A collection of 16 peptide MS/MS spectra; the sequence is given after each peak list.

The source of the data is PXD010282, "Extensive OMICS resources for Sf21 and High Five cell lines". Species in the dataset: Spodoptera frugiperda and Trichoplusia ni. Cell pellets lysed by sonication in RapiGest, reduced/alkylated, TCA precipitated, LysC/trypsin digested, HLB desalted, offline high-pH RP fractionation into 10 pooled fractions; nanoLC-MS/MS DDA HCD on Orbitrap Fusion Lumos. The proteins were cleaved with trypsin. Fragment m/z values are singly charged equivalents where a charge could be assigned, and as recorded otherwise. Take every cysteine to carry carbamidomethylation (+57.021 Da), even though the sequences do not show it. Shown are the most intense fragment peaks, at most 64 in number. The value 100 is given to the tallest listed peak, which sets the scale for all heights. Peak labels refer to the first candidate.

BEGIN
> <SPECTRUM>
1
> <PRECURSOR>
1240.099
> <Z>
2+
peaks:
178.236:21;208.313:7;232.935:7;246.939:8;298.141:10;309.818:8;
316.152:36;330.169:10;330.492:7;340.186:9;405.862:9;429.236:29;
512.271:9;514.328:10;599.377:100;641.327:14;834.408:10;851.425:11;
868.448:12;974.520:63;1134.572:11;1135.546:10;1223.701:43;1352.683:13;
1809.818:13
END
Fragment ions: {"y(5)": 599.38, "y(8)": 974.52, "y(16)": 1809.82, "b(3)": 316.15, "b(4)": 429.24, "b(3)-H2O": 298.14, "internal TDL": 330.17, "internal PEL": 340.19}
Candidates: {"VTDLLQGTTDETACPYDPELLK": "high, 90%"}

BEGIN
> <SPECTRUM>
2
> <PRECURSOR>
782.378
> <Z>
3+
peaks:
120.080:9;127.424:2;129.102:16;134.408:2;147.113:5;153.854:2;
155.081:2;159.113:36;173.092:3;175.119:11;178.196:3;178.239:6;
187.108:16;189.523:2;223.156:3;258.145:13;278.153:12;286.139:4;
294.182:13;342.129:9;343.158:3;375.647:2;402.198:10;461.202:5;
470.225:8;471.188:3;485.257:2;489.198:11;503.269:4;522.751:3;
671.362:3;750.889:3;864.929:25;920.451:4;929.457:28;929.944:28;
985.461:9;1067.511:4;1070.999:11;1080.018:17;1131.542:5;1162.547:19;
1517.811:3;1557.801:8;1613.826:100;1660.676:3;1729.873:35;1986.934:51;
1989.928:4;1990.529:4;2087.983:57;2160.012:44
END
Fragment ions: {"y(1)": 175.12, "y(4)": 503.27, "y(12)++": 671.36, "y(16)": 1613.83, "y(17)++": 864.93, "y(18)++": 929.46, "y(19)": 1986.93, "y(20)": 2087.98, "y(21)++": 1080.02, "b(2)": 187.11, "b(3)": 258.15, "y(4)-H2O": 485.26, "y(18)-H2O++": 920.45, "y(19)-NH3++": 985.46, "b(5)-H2O": 470.23, "a(2)": 159.11, "internal AT-H2O": 155.08, "internal AT": 173.09}
Candidates: {"SVATEEDGGSAAILSEPLDRGDR": "high, 90%"}

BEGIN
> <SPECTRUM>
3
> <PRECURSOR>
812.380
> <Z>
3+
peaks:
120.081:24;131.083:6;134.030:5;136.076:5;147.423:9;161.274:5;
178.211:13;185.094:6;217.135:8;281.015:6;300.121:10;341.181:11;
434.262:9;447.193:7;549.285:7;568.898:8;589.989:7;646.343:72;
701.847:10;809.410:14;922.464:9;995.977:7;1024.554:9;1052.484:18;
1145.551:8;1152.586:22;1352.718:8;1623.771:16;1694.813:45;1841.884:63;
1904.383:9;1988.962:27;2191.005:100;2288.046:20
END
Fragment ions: {"y(10)": 1145.55, "y(13)++": 701.85, "y(15)": 1694.81, "y(16)": 1841.88, "y(17)": 1988.96, "y(18)++": 1052.48, "y(19)": 2191.01, "y(20)": 2288.05, "b(4)": 447.19, "a(2)": 217.14, "internal PS": 185.09, "internal PSD": 300.12, "imm. F": 120.08, "imm. Y": 136.08}
Candidates: {"FPSDFFYEGSLQNGVSAEERR": "high, 90%"}

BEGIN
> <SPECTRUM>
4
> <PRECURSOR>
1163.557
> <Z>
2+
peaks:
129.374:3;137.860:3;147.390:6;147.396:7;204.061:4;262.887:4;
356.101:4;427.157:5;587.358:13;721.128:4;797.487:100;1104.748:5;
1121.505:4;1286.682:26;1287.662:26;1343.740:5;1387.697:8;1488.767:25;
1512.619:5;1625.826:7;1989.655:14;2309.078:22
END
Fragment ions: {"y(5)": 587.36, "y(7)": 797.49, "y(11)": 1286.68, "y(12)": 1387.70, "y(13)": 1488.77, "y(14)": 1625.83, "b(3)-NH3": 427.16, "b(12)-NH3": 1512.62}
Candidates: {"QWEEQHTTPNYDPIPTLTR": "high, 90%"}

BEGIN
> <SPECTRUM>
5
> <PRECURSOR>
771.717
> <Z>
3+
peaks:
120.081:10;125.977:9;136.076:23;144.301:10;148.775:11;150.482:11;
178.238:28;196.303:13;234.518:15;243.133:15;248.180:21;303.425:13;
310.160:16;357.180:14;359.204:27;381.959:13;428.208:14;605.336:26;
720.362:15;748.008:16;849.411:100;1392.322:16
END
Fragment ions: {"y(3)": 359.20, "y(5)": 605.34, "y(6)": 720.36, "y(7)": 849.41, "b(3)": 357.18, "b(4)": 428.21, "internal LE": 243.13, "imm. F": 120.08, "imm. Y": 136.08}
Candidates: {"VEQALQYYLENIEDFVSPR": "high, 90%"}

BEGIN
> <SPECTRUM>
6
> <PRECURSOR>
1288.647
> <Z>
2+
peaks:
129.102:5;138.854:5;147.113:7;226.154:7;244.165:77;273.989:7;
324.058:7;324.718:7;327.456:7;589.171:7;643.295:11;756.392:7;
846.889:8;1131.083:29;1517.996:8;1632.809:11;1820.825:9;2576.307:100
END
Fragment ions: {"y(1)": 147.11, "y(2)": 244.17, "y(14)": 1632.81, "y(20)++": 1131.08, "b(6)": 643.30, "b(7)": 756.39, "y(1)-H2O": 129.10, "y(2)-H2O": 226.15, "precursor": 2576.31}
Candidates: {"LSDPTELTSPAFREEFGEVQVPK": "high, 90%"}

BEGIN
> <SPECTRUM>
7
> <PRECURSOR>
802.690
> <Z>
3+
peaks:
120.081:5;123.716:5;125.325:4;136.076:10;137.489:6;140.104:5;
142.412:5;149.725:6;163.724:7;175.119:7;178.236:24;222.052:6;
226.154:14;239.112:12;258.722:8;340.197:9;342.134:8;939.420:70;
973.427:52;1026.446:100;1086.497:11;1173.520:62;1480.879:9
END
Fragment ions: {"y(1)": 175.12, "y(8)": 939.42, "y(9)": 1026.45, "y(10)": 1173.52, "b(3)": 340.20, "b(8)": 973.43, "b(9)": 1086.50, "internal PK": 226.15, "imm. F": 120.08, "imm. Y": 136.08}
Candidates: {"NPKPEDYELM(ox)FSGNTEDTFR": "high, 90%"}

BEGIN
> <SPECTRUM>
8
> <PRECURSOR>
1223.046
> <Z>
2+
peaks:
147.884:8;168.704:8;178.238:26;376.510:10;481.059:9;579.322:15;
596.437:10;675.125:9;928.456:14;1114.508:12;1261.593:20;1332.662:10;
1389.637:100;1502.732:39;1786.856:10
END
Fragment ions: {"y(5)": 579.32, "y(8)": 928.46, "y(10)": 1114.51, "y(11)": 1261.59, "y(13)": 1389.64, "y(14)": 1502.73}
Candidates: {"GEDEDGGPSVLGAFADSFDYAGLR": "high, 90%"}

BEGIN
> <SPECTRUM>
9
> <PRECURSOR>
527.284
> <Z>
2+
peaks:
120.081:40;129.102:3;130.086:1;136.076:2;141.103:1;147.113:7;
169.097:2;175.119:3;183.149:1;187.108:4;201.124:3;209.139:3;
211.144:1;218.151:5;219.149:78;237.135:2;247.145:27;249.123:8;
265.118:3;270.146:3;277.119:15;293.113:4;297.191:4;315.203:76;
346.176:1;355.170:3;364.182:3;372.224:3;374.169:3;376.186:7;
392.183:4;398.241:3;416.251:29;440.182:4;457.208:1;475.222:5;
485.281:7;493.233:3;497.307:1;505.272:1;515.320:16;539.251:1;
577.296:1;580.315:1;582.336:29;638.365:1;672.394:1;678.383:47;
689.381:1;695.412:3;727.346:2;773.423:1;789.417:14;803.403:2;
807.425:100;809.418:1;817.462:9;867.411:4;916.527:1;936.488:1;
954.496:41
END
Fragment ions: {"y(1)": 147.11, "y(2)": 218.15, "y(3)": 315.20, "y(4)": 416.25, "y(5)": 515.32, "y(6)": 678.38, "y(7)": 807.43, "y(8)": 954.50, "b(2)": 247.15, "b(3)": 376.19, "b(4)": 539.25, "y(1)-H2O": 129.10, "y(1)-NH3": 130.09, "y(2)-NH3": 201.12, "y(3)-H2O": 297.19, "y(4)-H2O": 398.24, "y(5)-H2O": 497.31, "y(7)-H2O": 789.42, "y(8)-H2O": 936.49, "a(2)": 219.15, "internal PA-CO": 141.10, "internal PA": 169.10, "internal FE-CO": 249.12, "internal EY-CO": 265.12, "internal TPA": 270.15, "internal FE": 277.12, "internal EY": 293.11, "internal EYV-H2O": 374.17, "internal EYV": 392.18, "internal FEY": 440.18, "internal EYVT": 493.23, "imm. F": 120.08, "imm. Y": 136.08}
Candidates: {"VFEYVTPAK": "very high, 99%"}

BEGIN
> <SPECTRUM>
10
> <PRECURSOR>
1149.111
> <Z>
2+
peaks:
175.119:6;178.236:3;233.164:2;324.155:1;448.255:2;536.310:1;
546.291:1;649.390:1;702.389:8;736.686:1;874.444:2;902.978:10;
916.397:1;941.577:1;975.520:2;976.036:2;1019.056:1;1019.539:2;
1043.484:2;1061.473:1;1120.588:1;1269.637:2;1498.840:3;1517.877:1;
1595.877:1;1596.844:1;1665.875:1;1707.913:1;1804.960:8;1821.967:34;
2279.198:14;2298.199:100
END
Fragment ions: {"y(1)": 175.12, "y(4)": 546.29, "y(5)": 702.39, "y(7)": 874.44, "y(13)": 1498.84, "y(16)": 1821.97, "y(18)++": 975.52, "y(9)-NH3": 1043.48, "y(11)-NH3": 1269.64, "y(15)-NH3": 1707.91, "y(16)-NH3": 1804.96, "y(16)-NH3++": 902.98, "a(2)": 233.16, "internal PPE": 324.16, "internal PPELV": 536.31, "internal PPELVL": 649.39}
Candidates: {"FISGAPPELVLLGEGDRELER": "high, 90%"}

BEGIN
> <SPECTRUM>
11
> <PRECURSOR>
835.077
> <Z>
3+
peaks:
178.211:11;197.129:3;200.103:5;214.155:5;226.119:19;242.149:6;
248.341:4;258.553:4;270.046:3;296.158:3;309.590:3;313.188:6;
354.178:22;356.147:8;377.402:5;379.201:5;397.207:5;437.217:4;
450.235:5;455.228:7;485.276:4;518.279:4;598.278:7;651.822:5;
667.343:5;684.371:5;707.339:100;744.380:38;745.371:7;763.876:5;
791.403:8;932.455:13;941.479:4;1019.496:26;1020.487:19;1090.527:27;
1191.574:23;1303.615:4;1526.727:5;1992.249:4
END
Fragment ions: {"y(4)": 518.28, "y(6)": 744.38, "y(8)": 932.46, "y(9)": 1019.50, "y(10)": 1090.53, "y(11)": 1191.57, "b(2)": 242.15, "b(3)": 313.19, "b(5)": 485.28, "b(7)": 684.37, "y(14)-H2O": 1526.73, "y(14)-H2O++": 763.88, "b(3)-NH3": 296.16, "b(4)-NH3": 397.21, "b(7)-NH3": 667.34, "b(10)-H2O": 941.48, "a(2)": 214.16, "internal AQ": 200.10, "internal PQ": 226.12, "internal PQQ": 354.18, "internal PEE": 356.15, "internal TPQQ": 455.23}
Candidates: {"QLATAQASSTPQQTASSTPEELEK": "high, 90%"}

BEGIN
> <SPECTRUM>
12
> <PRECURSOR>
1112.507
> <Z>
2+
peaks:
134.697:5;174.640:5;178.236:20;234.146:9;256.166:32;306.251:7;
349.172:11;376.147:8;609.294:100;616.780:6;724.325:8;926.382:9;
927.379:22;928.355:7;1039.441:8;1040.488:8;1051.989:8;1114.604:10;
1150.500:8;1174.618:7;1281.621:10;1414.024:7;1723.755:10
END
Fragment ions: {"y(2)": 234.15, "y(3)": 349.17, "y(5)": 609.29, "y(6)": 724.33, "y(8)": 926.38, "y(9)": 1039.44, "b(3)": 256.17, "y(10)-NH3": 1150.50, "b(10)-NH3": 927.38, "b(11)-NH3": 1040.49, "b(13)-NH3": 1281.62}
Candidates: {"AALMDGGNVDLQLSDDPYDSK": "high, 90%"}

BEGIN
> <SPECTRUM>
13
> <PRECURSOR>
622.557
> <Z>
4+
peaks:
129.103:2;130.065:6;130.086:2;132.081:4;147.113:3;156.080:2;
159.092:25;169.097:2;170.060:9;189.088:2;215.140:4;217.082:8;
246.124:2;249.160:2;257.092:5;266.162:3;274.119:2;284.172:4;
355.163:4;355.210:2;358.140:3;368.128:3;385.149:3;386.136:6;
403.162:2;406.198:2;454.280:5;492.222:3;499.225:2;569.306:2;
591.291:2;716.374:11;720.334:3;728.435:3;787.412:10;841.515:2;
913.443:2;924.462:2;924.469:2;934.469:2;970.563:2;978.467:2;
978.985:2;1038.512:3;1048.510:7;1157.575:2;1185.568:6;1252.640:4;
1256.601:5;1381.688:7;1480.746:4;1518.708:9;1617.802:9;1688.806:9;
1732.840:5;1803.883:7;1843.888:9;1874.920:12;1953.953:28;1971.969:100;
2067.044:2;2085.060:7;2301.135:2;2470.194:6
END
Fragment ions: {"y(1)": 147.11, "y(2)": 284.17, "y(3)": 355.21, "y(4)": 454.28, "y(5)": 569.31, "y(6)": 716.37, "y(7)": 787.41, "y(8)": 924.47, "y(9)": 1038.51, "y(11)": 1252.64, "y(12)": 1381.69, "y(13)": 1480.75, "y(14)": 1617.80, "y(15)": 1732.84, "y(16)": 1803.88, "y(17)": 1874.92, "y(18)": 1971.97, "y(19)": 2085.06, "y(21)": 2301.14, "b(2)": 274.12, "b(3)": 403.16, "b(16)+++": 591.29, "y(1)-H2O": 129.10, "y(1)-NH3": 130.09, "y(2)-H2O": 266.16, "y(18)-H2O": 1953.95, "y(19)-H2O": 2067.04, "b(3)-H2O": 385.15, "a(2)": 246.12, "internal PA": 169.10, "internal SE-CO": 189.09, "internal TL": 215.14, "internal SE": 217.08, "internal PAAD": 355.16, "internal PAADH": 492.22, "imm. W": 159.09}
Candidates: {"WSELPAADHVETLNHAFDVAHK": "very high, 99%"}

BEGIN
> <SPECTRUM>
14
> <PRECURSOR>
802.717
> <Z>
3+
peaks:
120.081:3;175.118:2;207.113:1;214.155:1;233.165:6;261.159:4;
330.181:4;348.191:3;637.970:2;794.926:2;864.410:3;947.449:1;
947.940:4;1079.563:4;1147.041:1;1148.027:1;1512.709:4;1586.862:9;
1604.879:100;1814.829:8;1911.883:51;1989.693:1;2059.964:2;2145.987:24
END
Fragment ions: {"y(1)": 175.12, "y(8)": 1079.56, "y(13)": 1512.71, "y(15)++": 864.41, "y(16)": 1814.83, "y(17)": 1911.88, "y(19)": 2145.99, "y(20)++": 1147.04, "b(2)": 261.16, "b(3)": 348.19, "y(17)-H2O++": 947.45, "y(17)-NH3++": 947.94, "b(3)-H2O": 330.18, "a(2)": 233.17, "imm. F": 120.08}
Candidates: {"IFSFPSSQSSSGDVEEFRFPR": "high, 90%"}

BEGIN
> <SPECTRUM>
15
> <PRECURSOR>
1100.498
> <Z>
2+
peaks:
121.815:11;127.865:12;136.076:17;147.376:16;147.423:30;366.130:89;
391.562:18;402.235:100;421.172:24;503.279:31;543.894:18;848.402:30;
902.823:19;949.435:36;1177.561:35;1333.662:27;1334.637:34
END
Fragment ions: {"y(4)": 402.24, "y(5)": 503.28, "y(8)": 848.40, "y(9)": 949.44, "y(11)": 1177.56, "y(13)": 1333.66, "b(3)": 366.13, "imm. Y": 136.08}
Candidates: {"YSDMIEQGVDLTGCQTPSAK": "high, 90%"}

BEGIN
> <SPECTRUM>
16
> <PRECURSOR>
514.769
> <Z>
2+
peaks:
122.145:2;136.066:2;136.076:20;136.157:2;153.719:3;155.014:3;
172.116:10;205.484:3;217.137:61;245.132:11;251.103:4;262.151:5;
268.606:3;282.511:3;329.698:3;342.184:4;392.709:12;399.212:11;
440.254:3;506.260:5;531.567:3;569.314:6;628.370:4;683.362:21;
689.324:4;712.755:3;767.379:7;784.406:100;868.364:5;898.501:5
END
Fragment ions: {"y(2)": 262.15, "y(3)": 399.21, "y(5)": 569.31, "y(6)": 683.36, "y(6)++": 342.18, "y(7)": 784.41, "y(7)++": 392.71, "b(2)": 245.13, "b(7)": 767.38, "a(2)": 217.14, "precursor-NH3++": 506.26}
Candidates: {"MITNGIHSR": "very high, 99%"}